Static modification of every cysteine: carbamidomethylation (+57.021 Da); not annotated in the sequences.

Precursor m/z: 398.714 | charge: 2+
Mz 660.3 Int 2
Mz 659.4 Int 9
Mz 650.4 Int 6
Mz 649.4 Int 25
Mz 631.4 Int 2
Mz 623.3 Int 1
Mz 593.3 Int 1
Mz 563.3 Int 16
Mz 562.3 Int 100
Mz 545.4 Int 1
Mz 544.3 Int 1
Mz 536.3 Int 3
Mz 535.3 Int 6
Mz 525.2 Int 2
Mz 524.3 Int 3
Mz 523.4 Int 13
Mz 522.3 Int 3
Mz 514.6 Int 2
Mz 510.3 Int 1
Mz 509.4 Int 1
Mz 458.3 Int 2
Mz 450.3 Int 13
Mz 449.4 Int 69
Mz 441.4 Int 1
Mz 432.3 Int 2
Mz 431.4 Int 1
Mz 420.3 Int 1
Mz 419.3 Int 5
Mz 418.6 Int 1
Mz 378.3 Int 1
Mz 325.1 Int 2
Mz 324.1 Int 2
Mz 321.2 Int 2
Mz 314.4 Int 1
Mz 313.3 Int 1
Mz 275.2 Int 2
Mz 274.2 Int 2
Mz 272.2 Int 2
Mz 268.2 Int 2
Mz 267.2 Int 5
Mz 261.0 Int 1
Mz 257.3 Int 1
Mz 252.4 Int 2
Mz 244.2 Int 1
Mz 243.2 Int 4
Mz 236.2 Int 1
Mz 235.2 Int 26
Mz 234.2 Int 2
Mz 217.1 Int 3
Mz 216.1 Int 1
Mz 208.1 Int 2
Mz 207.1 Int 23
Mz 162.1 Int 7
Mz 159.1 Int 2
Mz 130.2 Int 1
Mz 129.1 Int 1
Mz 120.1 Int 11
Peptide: FSIAGSSK, probability 99%
Mods: none
Molecular formula: C35H57N9O12
Calculated mass: 795.4127 Da
Bonds covered: 7 of 7
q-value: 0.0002
Source protein: UDP-3-O-acylglucosamine N-acyltransferase (lpxD, Q6MPA8)
Protein positions: 267-274
Organism: Bdellovibrio bacteriovorus
Measured neutral mass: 795.413 Da
Peak annotations: y2 (234.2), y3 (321.2), y5 (449.4), y6 (562.3), y7 (649.4), b2 (235.2), b4 (419.3), b7 (650.4), y7-H2O (631.4), b5-H2O (458.3), a2 (207.1), a6 (535.3), b4 13C (420.3), y5 13C (450.3)

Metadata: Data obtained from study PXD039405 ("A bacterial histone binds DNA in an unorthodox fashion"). Experimental condition: organism: Bdellovibrio bacteriovorus; material: cells; extract: sucrose gradient top fraction (soluble cytosolic proteins); method: LTQ Orbitrap Velos, CID, 120 min stepped gradient. Enzyme used for proteolysis: trypsin. Fragmentation used: CID. MS2 resolution: low (0.5 m/z tolerance).